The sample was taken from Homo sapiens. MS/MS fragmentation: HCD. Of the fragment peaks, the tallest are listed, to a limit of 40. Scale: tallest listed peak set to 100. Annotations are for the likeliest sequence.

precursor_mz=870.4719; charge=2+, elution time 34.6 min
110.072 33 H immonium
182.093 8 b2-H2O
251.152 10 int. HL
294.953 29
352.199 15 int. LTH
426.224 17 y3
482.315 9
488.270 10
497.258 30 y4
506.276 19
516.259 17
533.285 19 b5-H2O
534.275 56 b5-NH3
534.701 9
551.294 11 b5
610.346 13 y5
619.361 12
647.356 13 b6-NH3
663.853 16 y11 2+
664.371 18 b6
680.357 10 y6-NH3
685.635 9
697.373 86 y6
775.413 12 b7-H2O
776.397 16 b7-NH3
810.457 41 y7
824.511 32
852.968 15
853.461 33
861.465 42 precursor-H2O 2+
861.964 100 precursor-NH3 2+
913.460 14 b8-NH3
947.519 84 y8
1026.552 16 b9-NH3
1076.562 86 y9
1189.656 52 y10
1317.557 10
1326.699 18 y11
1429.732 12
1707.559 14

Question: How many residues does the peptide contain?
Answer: The peptide has 15 residues.

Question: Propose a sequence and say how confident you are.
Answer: QALTHLEHLSLAHNR (99%)

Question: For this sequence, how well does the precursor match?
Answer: Using the theoretical m/z of 870.4686, one obtains an error of +3.8 ppm.

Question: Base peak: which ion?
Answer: m/z 861.964 is precursor-NH3 2+: the whole peptide after loss of ammonia.

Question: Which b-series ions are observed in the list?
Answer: b5 and b6.

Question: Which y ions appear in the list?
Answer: y3, y4, y5, y6, y7, y8, y9, y10 and y11.